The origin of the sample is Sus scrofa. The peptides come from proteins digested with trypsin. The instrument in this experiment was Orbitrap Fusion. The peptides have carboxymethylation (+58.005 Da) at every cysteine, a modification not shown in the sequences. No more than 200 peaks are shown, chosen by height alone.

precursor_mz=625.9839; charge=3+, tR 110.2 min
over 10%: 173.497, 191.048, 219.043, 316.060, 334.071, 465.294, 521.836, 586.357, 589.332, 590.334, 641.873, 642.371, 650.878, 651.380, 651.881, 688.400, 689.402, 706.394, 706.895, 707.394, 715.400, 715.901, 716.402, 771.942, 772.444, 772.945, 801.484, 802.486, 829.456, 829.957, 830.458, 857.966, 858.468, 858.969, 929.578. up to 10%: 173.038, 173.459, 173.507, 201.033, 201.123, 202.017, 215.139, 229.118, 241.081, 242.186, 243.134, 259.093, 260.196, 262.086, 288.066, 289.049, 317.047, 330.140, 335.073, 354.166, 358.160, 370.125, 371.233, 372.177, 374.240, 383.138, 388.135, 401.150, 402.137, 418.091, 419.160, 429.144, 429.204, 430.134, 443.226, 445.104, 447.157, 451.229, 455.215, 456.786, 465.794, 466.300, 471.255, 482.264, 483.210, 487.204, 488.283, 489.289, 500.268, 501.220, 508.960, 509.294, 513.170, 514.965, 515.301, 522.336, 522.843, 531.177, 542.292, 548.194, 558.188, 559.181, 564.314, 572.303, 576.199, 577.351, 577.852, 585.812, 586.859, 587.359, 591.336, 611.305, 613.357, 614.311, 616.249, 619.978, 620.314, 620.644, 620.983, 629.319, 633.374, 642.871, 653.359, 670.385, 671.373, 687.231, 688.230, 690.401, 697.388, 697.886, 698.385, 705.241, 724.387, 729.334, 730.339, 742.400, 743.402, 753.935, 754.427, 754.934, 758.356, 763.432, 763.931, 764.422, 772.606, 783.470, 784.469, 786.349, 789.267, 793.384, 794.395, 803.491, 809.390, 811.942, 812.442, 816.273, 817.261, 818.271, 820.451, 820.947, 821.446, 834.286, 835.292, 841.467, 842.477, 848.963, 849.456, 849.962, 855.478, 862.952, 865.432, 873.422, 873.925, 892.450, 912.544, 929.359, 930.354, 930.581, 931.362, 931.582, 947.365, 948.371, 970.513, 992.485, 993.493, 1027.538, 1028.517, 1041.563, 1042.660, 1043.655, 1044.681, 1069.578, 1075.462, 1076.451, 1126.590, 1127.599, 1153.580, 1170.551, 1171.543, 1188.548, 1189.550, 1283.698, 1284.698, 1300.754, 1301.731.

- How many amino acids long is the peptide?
  16 residues.

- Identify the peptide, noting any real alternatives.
  - CGDLEEELKIVTNNLK [high]

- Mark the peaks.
  y12++ 715.400
y12++ iso1 715.901
y14++ iso1 829.957
y14++ 829.456
y6 688.400
y13++ 771.942
b3 334.071
y7 801.484
y15++ 857.966
y15++ iso1 858.468
y13++ iso1 772.444
y11++ 650.878
y5 589.332
y11++ iso1 651.380
y12-H2O++ 706.394
y12++ iso2 716.402
y12-H2O++ iso1 706.895
y15++ iso2 858.969
y14++ iso2 830.458
y7 iso1 802.486
y13++ iso2 772.945
y8 929.578
b2 219.043
y6 iso1 689.402
a2 191.048
y11-H2O++ 641.873
y11++ iso2 651.881
y5 iso1 590.334
b3-H2O 316.060
y9++ 521.836
y11-H2O++ iso1 642.371
y12-H2O++ iso2 707.394
y10++ 586.357
y8++ 465.294
y8 iso1 930.581
parent-NH3+++ iso1 620.644
y9 1042.660
b4-H2O 429.144
internal VT 201.123
parent-NH3+++ 620.314
a4 419.160
y2-H2O 242.186
b7-H2O 816.273
b7 834.286
internal LE 243.134
b3 iso1 335.073
y4 488.283
internal LEEE 501.220
internal EEE 388.135
internal EE 259.093
b8 947.365
b2-H2O 201.033
y9++ iso1 522.336
y10-H2O++ 577.351
y14-NH3++ 820.947
y10++ iso1 586.859
y8++ iso1 465.794
b5-H2O 558.188
b4 447.157
b6-H2O 687.231
b5 576.199
y7 iso2 803.491
y11-H2O++ iso2 642.871
internal LEE 372.177
b8-H2O 929.359
internal EEE-H2O 370.125
y9 iso1 1043.655
y15-NH3++ 849.456
internal LE-CO 215.139
b10 1188.548
y15-NH3++ iso1 849.962
b9 1075.462
y10-H2O++ iso1 577.852
y2 260.196
b10 iso1 1189.550
y6 iso2 690.401
y3 374.240
y13-NH3++ iso1 763.931
y14-NH3++ iso1 821.446
y14-H2O++ 820.451
b6 705.241
y11 1300.754
internal EE-H2O 241.081
y15-H2O++ 848.963
y13-NH3++ 763.432
parent-H2O+++ 619.978
b8 iso1 948.371
internal DL 229.118
parent-NH3+++ iso2 620.983
y5-NH3 572.303
y8++ iso2 466.300
internal TNN 330.140
b7 iso1 835.292
b6-H2O iso1 688.230
y7-H2O 783.470
y6-H2O 670.385
y6-NH3 671.373
y8 iso2 931.582
y9++ iso2 522.843
y5 iso2 591.336
internal DLE 358.160
y4 iso1 489.289
internal LEE-H2O 354.166
y10++ iso2 587.359
y4-NH3 471.255
internal DLEE 487.204
internal TNNL 443.226
y13+++ 514.965
y13+++ iso1 515.301